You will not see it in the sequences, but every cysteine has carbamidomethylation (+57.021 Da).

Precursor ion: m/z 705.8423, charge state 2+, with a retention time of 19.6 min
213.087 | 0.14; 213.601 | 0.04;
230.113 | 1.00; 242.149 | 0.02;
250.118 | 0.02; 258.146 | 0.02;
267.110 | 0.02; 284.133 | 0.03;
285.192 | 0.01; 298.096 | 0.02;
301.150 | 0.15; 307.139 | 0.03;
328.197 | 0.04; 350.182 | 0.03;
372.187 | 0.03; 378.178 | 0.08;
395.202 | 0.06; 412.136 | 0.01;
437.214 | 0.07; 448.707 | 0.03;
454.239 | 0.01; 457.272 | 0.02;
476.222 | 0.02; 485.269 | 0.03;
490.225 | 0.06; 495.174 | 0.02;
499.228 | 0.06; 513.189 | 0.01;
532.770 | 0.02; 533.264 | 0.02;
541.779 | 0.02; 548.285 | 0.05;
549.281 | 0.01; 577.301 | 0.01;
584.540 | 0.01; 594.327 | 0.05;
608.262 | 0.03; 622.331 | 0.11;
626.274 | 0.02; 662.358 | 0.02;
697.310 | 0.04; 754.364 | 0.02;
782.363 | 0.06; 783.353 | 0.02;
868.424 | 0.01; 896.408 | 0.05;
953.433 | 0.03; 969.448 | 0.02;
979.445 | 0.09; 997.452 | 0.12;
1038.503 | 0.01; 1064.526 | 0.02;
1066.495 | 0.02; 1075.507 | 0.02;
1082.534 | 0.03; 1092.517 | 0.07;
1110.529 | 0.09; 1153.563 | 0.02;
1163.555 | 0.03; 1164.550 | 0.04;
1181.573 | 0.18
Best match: K[+42.0106]SNIHCNTIAPN
Est. probability: 99%
Modified residues: acetylation on K1
Formula: C58H95N19O20S
Precursor error: -1.5 ppm
Matched intensity: 72%
Cleavages seen: 9 of 11
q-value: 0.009
Protein's organism: Homo sapiens
Order not fixed by the main ion series: K1-S2, P11-N12
Ions assigned: {"230.11": "y(2)+", "301.15": "y(3)+", "1153.56": "y(10)+", "258.15": "b(2)+", "372.19": "b(3)+", "485.27": "b(4)+", "622.33": "b(5)+", "782.36": "b(6)+", "896.41": "b(7)+", "448.71": "b(7)++", "997.45": "b(8)+", "499.23": "b(8)++", "1110.53": "b(9)+", "1181.57": "b(10)+", "213.09": "y(2)-NH3+", "979.45": "b(8)-H2O+", "490.23": "b(8)-H2O++", "1092.52": "b(9)-H2O+", "1163.56": "b(10)-H2O+", "1164.55": "b(10)-NH3+", "754.36": "a(6)+", "1082.53": "a(9)+", "298.10": "int. HC", "412.14": "int. HCN", "513.19": "int. HCNT"}

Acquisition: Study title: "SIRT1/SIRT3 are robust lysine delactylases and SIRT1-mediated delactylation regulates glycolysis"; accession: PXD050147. The sample was prepared from Homo sapiens. Conditions of this sample: strain: HepG2; material: cells; health: hepatoblastoma; genotype: wild type; extract: lysine acetylation peptide enrichment (pan anti-Kac). Digestion of the proteins employed trypsin. Recorded with HCD fragmentation (instrument: Q Exactive HF).